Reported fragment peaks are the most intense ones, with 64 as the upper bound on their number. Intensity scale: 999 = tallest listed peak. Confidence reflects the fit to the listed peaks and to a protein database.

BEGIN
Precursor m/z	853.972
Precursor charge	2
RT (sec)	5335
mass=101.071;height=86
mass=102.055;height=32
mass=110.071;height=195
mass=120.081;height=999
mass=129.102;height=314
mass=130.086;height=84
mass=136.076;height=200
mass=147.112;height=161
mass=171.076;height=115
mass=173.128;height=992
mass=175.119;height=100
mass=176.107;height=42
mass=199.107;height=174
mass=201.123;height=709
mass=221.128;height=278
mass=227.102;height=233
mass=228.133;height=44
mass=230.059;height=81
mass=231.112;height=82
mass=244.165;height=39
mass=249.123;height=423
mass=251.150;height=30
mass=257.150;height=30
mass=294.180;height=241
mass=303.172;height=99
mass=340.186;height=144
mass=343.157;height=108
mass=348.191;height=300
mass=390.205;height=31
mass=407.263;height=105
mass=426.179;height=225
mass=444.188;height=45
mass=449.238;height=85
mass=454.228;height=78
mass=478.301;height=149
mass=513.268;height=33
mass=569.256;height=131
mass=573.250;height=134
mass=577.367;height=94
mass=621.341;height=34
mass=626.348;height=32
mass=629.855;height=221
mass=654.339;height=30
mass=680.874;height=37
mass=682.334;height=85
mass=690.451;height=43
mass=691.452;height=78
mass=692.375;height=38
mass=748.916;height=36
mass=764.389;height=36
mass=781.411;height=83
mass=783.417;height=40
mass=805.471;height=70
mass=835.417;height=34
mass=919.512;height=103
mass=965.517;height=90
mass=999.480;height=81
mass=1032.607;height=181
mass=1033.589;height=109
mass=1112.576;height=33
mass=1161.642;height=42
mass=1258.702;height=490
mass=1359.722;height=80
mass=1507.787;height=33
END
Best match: SIFTPELNDLVALFK
Certainty: 0.99
Mods: none | Elemental formula: C81H127N17O23 | Monoisotopic mass: 1705.9291 Da | Explained intensity: 76% | Bond coverage: 13 of 14 | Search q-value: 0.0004 | Observed mass: 1705.929 Da
Fragment matches: 120.081 F immonium, 173.128 a2, 201.123 b2, 1258.702 y11, 249.123 internal FT, 129.102 y1-H2O, 348.191 b3, 221.128 internal FT-CO, 294.180 y2, 227.102 internal PE, 629.855 y11^2, 1032.607 y9, 199.107 internal TP, 147.112 y1, 478.301 y4, 340.186 internal PEL, 569.256 internal PELND, 343.157 internal LND, 407.263 y3, 919.512 y8, 577.367 y5, 682.334 internal PELNDL, 449.238 b4, 130.086 y1-NH3, 231.112 internal FT-H2O, 999.480 b9-H2O, 454.228 internal PELN, 805.471 y7, 228.133 internal LN, 690.451 y6, 1161.642 y10, 621.341 y11-NH3^2, 102.055 E immonium

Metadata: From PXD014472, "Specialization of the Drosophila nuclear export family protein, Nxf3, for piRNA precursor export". The sample was sourced from Drosophila melanogaster. The study asks how piRNA precursors from dual-strand clusters in Drosophila ovaries are exported from the nucleus, and identifies Bootlegger and Nxf3 as required factors. Nxf3 was immunoprecipitated from wild-type ovaries and its co-purifying proteins were identified by mass spectrometry. The sample: strain: w1118; material: ovary; genotype: wild type (control); time: 3-5 days old; treatment: Nxf3 immunoprecipitation; extract: anti-Nxf3 immunoprecipitate, on-bead trypsin digest. Protease used: trypsin. The fragmentation method was HCD, and the measurements were made on Q Exactive HF.